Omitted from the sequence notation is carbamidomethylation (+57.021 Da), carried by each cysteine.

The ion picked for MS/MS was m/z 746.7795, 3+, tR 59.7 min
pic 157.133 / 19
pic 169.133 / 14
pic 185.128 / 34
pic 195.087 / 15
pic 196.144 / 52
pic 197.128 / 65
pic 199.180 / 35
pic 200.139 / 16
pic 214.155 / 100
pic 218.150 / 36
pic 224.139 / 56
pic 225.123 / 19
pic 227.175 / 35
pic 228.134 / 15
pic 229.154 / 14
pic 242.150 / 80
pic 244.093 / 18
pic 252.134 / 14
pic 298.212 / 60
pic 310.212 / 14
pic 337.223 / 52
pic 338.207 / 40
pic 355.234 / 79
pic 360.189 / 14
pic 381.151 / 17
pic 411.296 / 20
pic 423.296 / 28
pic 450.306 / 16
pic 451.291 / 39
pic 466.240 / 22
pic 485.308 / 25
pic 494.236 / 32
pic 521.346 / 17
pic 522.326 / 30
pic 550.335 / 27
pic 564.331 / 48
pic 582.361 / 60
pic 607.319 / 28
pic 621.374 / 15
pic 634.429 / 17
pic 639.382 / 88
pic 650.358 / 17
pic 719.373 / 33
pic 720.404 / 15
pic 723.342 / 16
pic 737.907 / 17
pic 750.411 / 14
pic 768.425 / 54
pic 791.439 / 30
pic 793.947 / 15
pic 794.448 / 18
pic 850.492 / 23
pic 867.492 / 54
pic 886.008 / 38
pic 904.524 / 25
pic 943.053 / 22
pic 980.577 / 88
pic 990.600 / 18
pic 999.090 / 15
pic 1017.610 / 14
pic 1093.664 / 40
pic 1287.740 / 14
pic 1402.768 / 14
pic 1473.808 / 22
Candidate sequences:
  QLLIALLADGHILVEGPPGLAK (99%)
Modified residues: none
Elemental formula: C104H176N26O28
Calculated monoisotopic mass: 2237.3147 Da
Error: +0.9 ppm
Intensity explained: 74%
Species: Aliivibrio salmonicida
Neutral mass: 2237.317 Da
Peak assignments: 214.16 a2+, 639.38 y7+, 980.58 y10+, 242.15 b2+, 355.23 b3+, 298.21 int LIA, 582.36 y6+, 224.14 b2-H2O+, 867.49 y9+, 768.43 y8+, 337.22 b3-H2O+, 564.33 b11-H2O++, 338.21 b3-NH3+, 1093.66 y11+, 451.29 b4-NH3+, 886.01 y18++, 218.15 y2+, 199.18 int LL-CO, 227.18 int LL, 185.13 int IA, 522.33 b5-NH3+, 485.31 y5+, 850.49 y17++, 1473.81 y15+, 411.30 int LLIA, 225.12 b2-NH3+, 157.13 int IA-CO, 990.60 b10-H2O+, 794.45 y16++ isotope, 244.09 int ADG, 634.43 b6-H2O+, 381.15 int ADGH, 521.35 b5-H2O+, 200.14 y2-H2O+, 450.31 b4-H2O+, 999.09 y20++, 195.09 int GH, 793.95 y16++, 1402.77 y14+, 750.41 y8-H2O+, 1287.74 y13+, 252.13 int GPP

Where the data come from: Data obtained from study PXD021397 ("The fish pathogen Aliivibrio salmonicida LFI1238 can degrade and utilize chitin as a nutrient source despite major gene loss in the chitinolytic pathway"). The sample under study is from Aliivibrio salmonicida LFI1238. Recorded for this sample: strain: LFI1238; medium: minimal medium with 1% beta-chitin as sole carbon source; time: mid-exponential phase. Protease used: trypsin. MS/MS on Q Exactive, fragmentation by HCD.